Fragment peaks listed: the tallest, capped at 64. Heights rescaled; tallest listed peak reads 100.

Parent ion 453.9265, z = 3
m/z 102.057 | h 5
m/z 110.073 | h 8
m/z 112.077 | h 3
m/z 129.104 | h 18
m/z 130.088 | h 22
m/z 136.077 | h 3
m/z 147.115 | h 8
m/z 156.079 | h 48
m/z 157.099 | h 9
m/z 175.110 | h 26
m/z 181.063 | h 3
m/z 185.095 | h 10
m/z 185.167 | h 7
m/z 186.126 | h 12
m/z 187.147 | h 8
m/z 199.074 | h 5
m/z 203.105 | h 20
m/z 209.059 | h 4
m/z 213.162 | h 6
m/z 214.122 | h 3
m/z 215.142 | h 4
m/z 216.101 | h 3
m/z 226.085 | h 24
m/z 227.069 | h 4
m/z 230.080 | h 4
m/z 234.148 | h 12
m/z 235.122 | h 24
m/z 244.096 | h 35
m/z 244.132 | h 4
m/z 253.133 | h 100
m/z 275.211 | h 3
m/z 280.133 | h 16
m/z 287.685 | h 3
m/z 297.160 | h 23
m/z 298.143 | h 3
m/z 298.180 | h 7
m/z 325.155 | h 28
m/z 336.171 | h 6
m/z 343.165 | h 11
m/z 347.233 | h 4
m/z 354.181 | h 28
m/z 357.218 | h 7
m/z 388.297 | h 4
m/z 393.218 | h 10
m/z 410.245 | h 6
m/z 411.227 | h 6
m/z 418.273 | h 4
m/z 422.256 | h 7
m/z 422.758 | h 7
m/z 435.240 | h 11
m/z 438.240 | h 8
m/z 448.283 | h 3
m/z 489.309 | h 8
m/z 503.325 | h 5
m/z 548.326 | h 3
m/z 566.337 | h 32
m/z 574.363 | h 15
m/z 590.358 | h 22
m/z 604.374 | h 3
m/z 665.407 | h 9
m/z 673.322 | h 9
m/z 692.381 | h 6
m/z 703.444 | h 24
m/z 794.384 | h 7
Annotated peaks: {"y1": 147.115, "y2": 275.211, "y3": 388.297, "y4": 503.325, "y5": 574.363, "y5 2+": 287.685, "b2": 230.080, "b6": 673.322, "y1-H2O": 129.104, "y1-NH3": 130.088}
Ranked matches:
1. DNVKDTIADLKK - 90%
PTMs: none
Theoretical neutral mass: 1358.7405 Da
Error: +12.6 ppm
Explained intensity: 12%
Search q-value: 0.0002
Neutral mass: 1358.758 Da
Likely co-fragmented peptide: TTLTAAISK (2+, m/z 453.27): b2 203.105, y2 234.148, y3 347.233, y4 418.273, y5 489.309, y6 590.358, y7 703.444

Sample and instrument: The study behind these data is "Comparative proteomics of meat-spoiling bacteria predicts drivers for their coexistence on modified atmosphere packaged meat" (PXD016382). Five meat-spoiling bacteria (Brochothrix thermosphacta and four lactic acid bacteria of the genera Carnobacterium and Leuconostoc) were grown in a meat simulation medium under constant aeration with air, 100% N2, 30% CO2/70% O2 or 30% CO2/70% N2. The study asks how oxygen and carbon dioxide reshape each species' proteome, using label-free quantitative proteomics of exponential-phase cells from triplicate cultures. Recorded for this sample: material: bacterial cells; medium: meat simulation medium; time: exponential growth phase. Digestion enzyme: trypsin. Fragmentation: HCD; instrument: Q Exactive HF-X.